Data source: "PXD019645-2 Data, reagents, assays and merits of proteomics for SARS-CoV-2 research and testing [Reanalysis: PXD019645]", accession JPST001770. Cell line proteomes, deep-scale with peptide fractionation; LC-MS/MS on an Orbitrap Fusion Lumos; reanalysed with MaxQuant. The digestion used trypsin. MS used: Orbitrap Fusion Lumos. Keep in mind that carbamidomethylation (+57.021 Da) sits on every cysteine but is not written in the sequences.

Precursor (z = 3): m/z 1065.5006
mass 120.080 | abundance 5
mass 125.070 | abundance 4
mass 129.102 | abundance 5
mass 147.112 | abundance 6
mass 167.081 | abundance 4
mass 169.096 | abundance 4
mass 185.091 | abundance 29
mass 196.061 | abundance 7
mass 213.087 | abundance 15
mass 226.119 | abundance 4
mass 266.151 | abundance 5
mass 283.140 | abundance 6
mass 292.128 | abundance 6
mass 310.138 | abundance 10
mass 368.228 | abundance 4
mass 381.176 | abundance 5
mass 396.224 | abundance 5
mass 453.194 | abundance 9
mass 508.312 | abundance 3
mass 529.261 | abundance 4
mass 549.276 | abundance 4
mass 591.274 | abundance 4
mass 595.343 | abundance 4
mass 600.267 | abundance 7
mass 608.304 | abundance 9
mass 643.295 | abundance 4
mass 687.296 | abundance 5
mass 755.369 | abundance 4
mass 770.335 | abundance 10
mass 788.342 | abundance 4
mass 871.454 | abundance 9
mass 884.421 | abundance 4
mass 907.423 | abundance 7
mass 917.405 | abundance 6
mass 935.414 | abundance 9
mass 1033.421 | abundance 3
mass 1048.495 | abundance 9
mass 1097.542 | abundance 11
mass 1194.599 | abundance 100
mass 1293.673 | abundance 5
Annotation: 120.080: immonium F, 129.102: y1-H2O, 147.112: y1, 169.096: internal PA, 185.091: a2, 213.087: b2, 266.151: internal PPA, 283.140: internal PAN, 292.128: b3-H2O, 310.138: b3, 381.176: b4, 396.224: internal PANL, 453.194: internal PPEE, 508.312: y4, 549.276: y9++, 591.274: b6-NH3, 595.343: y5, 600.267: internal PPEEF, 608.304: b6, 687.296: internal PPEEFS, 755.369: b7, 871.454: y7, 1097.542: y9, 1194.599: y10, 1293.673: y11
Proposed peptides:
  DPPANLFEDMDLNKDGEVPPEEFSTFIK	fairly high, 90%
Modified residues: none | Molecular formula: C143H212N32O49S | Calculated monoisotopic mass: 3193.4802 Da | Precursor mass error: -0.1 ppm